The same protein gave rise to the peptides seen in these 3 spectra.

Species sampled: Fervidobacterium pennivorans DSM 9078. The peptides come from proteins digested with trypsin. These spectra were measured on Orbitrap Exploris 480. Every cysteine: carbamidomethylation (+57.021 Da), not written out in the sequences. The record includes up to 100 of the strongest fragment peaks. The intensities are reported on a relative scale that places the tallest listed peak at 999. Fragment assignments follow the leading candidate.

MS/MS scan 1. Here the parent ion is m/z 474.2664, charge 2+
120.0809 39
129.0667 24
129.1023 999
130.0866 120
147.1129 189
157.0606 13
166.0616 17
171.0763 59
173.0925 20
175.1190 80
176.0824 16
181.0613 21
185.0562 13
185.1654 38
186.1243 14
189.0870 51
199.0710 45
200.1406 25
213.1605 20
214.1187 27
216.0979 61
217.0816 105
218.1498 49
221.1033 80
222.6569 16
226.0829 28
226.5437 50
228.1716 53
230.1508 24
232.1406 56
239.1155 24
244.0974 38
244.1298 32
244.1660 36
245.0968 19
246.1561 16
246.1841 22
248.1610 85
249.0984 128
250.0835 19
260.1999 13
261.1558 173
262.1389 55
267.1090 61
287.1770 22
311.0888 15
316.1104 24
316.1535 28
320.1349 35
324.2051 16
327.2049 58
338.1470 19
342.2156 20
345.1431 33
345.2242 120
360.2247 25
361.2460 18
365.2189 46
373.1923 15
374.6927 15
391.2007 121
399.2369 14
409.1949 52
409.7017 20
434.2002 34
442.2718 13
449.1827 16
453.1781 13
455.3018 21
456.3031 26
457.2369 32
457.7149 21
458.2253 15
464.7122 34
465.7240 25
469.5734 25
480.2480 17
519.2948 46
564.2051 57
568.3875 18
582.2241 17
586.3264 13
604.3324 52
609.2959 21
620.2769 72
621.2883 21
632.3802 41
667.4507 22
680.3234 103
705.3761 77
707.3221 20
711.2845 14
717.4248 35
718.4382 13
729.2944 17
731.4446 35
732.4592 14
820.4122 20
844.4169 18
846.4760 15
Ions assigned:
129.1023 y1-H2O
130.0866 y1-NH3
147.1129 y1
189.0870 a2
199.0710 b2-H2O
217.0816 b2
230.1508 y2-CH4SO
316.1535 b3
327.2049 y3-CH4SO
373.1923 y3-H2O
391.2007 y3
519.2948 y4
632.3802 y5
667.4507 y6-CH4SO
731.4446 y6
846.4760 y7
Candidate: TDVIKPM[Oxidation]K (99%)
Likely also present: EHAEDFAK, charge 2, m/z 473.72; its peaks: y2 218.1498, b2 267.1090, b3 338.1470, y3 365.2189, y4 480.2480, y6 680.3234

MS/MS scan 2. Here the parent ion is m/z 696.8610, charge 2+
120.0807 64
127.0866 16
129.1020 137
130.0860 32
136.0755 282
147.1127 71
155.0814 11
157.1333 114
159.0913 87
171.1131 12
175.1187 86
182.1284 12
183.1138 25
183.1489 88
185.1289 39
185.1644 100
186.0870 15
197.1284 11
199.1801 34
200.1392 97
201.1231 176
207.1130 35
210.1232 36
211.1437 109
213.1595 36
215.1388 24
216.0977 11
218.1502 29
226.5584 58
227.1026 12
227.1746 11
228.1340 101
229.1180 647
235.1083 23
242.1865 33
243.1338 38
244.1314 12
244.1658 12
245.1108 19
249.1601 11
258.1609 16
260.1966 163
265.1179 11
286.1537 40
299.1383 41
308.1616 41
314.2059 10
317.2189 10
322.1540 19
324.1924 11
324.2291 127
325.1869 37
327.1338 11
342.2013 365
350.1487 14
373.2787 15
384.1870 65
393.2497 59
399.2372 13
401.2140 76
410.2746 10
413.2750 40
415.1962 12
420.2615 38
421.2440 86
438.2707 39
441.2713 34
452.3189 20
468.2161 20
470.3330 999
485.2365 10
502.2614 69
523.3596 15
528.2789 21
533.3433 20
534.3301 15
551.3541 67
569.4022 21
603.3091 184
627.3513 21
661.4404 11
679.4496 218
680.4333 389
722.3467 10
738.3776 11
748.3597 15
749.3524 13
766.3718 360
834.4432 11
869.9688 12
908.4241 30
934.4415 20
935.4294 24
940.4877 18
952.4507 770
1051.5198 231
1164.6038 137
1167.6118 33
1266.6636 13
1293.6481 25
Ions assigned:
136.0755 imm(Y)
159.0913 imm(W)
175.1187 y1
185.1644 int LV-CO
201.1231 a2
213.1595 int LV
215.1388 int EL-CO
227.1026 int PE
229.1180 b2
243.1338 int EL
265.1179 int YT
286.1537 y2-H2O
314.2059 a3
322.1540 int WY-CO
324.1924 b3-H2O
342.2013 b3
350.1487 int WY
384.1870 y3-NH3
399.2372 int LVW
401.2140 y3
413.2750 a4
441.2713 b4
468.2161 y7-NH3++
485.2365 y4-NH3
502.2614 y4
528.2789 int ELVW
603.3091 y5
627.3513 b5
748.3597 y6-H2O
749.3524 y6-NH3
766.3718 y6
934.4415 y7-H2O
935.4294 y7-NH3
952.4507 y7
1051.5198 y8
1164.6038 y9
1293.6481 y10
Candidate: VELVWYTTPER (99%)

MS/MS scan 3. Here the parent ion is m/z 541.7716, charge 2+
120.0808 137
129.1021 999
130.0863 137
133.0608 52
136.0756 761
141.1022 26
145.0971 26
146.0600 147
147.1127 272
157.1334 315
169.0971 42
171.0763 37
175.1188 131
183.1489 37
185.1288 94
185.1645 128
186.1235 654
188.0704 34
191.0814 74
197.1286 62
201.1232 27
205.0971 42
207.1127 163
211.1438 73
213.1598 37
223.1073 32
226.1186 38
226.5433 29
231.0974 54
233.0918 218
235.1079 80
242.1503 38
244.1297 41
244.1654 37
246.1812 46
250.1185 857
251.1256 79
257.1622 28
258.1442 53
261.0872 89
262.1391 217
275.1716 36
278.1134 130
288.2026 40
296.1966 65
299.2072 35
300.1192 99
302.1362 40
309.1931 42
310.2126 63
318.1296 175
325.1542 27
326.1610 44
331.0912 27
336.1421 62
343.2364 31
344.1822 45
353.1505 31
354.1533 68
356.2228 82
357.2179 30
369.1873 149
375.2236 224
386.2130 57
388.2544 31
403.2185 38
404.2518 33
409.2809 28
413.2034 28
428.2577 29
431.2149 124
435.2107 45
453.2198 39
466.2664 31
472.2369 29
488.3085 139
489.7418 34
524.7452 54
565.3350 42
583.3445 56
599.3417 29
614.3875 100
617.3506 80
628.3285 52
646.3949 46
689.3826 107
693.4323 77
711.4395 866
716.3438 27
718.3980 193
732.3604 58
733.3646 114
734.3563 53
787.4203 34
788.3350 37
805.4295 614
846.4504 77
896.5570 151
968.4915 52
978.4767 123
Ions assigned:
129.1021 y1-H2O
130.0863 y1-NH3
136.0756 imm(Y)
147.1127 y1
244.1297 y2-H2O
250.1185 a2
261.0872 b2-NH3
262.1391 y2
278.1134 b2
300.1192 int STE-H2O
318.1296 int STE
344.1822 int TEI
375.2236 y3
403.2185 y7++
431.2149 int STEI
488.3085 y4
599.3417 y5-H2O
617.3506 y5
718.3980 y6
787.4203 y7-H2O
805.4295 y7
968.4915 y8
Candidate: NYSTEILDK (99%)

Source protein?
Serine--tRNA ligase (serS, H9U9M1).

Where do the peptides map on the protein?
NYSTEILDK (22-30), VELVWYTTPER (285-295), TDVIKPMK (419-426).

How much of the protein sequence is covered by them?
28/426 residues (7%).